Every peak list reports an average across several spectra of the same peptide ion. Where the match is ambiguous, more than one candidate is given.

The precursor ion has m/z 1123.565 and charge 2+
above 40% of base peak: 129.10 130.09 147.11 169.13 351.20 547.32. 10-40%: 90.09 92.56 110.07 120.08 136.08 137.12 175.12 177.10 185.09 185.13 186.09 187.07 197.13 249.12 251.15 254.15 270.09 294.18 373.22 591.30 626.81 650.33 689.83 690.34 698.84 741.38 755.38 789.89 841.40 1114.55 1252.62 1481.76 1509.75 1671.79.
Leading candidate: TTESQVHRELASGLSCPVGFK
Confidence: strong
Intensity explained: 78%
Protein's organism: Escherichia coli
Residues the ladder does not order: T1-L10, S12-G13, P17-V18
Identified fragments:
| m/z | ion |
|---|---|
| 110.07 | Imm-H |
| 120.08 | Imm-F |
| 129.10 | y1-H2O |
| 130.09 | y1-NH3 |
| 147.11 | y1 |
| 169.13 | int. PV-CO |
| 185.09 | b2-H2O |
| 185.13 | int. LA |
| 197.13 | int. PV |
| 254.15 | int. PVG |
| 294.18 | y2 |
| 351.20 | y3 |
| 547.32 | y5 |
| 591.30 | b10^2+ |
| 626.81 | b11^2+ |
| 650.33 | y6 |
| 689.83 | b13-H2O^2+ |
| 690.34 | b13-H2O^2+ 13C |
| 698.84 | b13^2+ |
| 755.38 | b14^2+ |
| 789.89 | b15-H2O^2+ |
| 841.40 | b16-H2O^2+ |
| 1114.55 | parent-H2O^2+ |
| 1252.62 | b11 |
| 1481.76 | a14 |
| 1509.75 | b14 |

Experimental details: The sample was taken from Escherichia coli. The peptide ions were fragmented by HCD.